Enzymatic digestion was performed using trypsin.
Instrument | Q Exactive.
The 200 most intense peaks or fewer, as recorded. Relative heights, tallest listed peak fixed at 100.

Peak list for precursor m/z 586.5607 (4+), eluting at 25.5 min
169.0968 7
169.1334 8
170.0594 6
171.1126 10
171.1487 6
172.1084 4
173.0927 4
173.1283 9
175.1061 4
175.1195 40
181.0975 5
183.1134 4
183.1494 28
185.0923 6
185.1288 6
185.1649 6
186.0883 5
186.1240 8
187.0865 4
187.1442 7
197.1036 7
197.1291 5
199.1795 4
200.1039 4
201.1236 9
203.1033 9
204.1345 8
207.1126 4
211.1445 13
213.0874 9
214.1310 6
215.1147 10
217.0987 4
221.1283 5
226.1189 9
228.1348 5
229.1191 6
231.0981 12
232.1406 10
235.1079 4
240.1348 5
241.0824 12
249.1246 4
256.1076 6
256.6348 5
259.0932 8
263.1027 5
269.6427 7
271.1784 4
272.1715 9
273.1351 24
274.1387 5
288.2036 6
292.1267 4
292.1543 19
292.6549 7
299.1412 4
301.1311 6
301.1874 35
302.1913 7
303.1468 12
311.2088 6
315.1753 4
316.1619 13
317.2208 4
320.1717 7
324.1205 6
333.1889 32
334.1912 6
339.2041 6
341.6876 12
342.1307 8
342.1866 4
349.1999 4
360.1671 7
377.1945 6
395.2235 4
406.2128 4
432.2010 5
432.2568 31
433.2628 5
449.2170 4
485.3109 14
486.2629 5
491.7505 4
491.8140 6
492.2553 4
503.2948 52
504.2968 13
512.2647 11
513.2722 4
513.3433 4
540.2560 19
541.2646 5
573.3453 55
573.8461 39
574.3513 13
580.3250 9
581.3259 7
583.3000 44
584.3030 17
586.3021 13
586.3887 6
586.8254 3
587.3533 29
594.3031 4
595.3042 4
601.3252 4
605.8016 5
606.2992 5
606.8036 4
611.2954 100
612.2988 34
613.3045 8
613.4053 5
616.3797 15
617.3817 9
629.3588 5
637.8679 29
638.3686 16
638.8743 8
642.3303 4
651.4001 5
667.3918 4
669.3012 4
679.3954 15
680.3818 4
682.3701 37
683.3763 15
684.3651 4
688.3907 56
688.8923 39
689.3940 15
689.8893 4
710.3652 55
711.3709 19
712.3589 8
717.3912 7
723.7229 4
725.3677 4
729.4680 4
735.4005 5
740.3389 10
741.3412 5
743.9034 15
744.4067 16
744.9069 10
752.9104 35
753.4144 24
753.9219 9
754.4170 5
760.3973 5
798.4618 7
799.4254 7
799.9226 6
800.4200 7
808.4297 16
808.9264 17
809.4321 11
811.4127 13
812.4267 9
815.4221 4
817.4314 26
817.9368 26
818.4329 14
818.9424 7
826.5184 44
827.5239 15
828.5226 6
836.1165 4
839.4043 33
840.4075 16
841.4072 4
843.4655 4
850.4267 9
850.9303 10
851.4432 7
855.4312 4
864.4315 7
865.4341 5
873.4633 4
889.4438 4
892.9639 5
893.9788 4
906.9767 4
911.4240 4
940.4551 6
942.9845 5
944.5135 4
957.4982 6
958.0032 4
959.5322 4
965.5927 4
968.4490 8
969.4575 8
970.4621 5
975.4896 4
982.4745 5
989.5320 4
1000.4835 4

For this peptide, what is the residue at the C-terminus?
Arginine (R)

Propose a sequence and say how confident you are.
GRYYAVEETEYRPLIAVTGR
Estimated confidence: 99%
Competing matches: nothing close

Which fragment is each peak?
[(171.11, "internal-AV"), (173.13, "internal-VT-CO"), (175.12, "y1"), (183.11, "internal-VT-H2O"), (183.15, "internal-PL-CO"), (185.13, "internal-IA"), (197.10, "b2-NH3"), (201.12, "internal-VT"), (203.10, "internal-ET-CO"), (207.11, "internal-YA-CO"), (211.14, "internal-PL"), (213.09, "internal-ET-H2O"), (214.13, "b2"), (215.11, "y2-NH3"), (229.12, "internal-VE"), (231.10, "internal-ET"), (232.14, "y2"), (235.11, "internal-YA"), (241.08, "internal-EE-H2O"), (259.09, "internal-EE"), (315.18, "y3-H2O"), (316.16, "y3-NH3"), (320.17, "internal-RY"), (333.19, "y3"), (334.19, "y3 M+1"), (349.20, "a3"), (360.17, "b3-NH3"), (377.19, "b3"), (432.26, "y4"), (433.26, "y4 M+1"), (449.22, "internal-EYR"), (491.81, "y9++"), (503.29, "y5"), (504.30, "y5 M+1"), (512.26, "a4"), (513.27, "a4 M+1"), (540.26, "b4"), (541.26, "b4 M+1"), (573.35, "y10++"), (573.85, "y10++ M+1"), (574.35, "y10++ M+2"), (583.30, "a5"), (584.30, "a5 M+1"), (611.30, "b5"), (612.30, "b5 M+1"), (613.30, "b5 M+2"), (616.38, "y6"), (617.38, "y6 M+1"), (629.36, "y11-NH3++"), (637.87, "y11++"), (638.37, "y11++ M+1"), (638.87, "y11++ M+2"), (682.37, "a6"), (683.38, "a6 M+1"), (688.39, "y12++"), (688.89, "y12++ M+1"), (689.39, "y12++ M+2"), (689.89, "y12++ M+3"), (710.37, "b6"), (711.37, "b6 M+1"), (729.47, "y7"), (743.90, "y13-H2O++"), (744.41, "y13-NH3++"), (744.91, "y13-NH3++ M+1"), (752.91, "y13++"), (753.41, "y13++ M+1"), (753.92, "y13++ M+2"), (754.42, "y13++ M+3"), (808.43, "y14-H2O++"), (808.93, "y14-H2O++ M+1"), (809.43, "y14-H2O++ M+2"), (811.41, "a7"), (817.43, "y14++"), (817.94, "y14++ M+1"), (818.43, "y14++ M+2"), (826.52, "y8"), (827.52, "y8 M+1"), (828.52, "y8 M+2"), (839.40, "b7"), (840.41, "b7 M+1"), (841.41, "b7 M+2"), (864.43, "b14++"), (893.98, "y16-NH3++"), (940.46, "a8"), (965.59, "y9-NH3"), (968.45, "b8"), (969.46, "b8 M+1"), (970.46, "b8 M+2")]

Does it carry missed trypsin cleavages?
The sequence shows 1: after R2.

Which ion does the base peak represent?
The signal at m/z 611.2954 corresponds to b5, namely the first 5 residues (GRYYA), charge 1+.

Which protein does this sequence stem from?
Uncharacterized protein (NITMOv2_1019, A0A0K2G909), residues 148 to 167.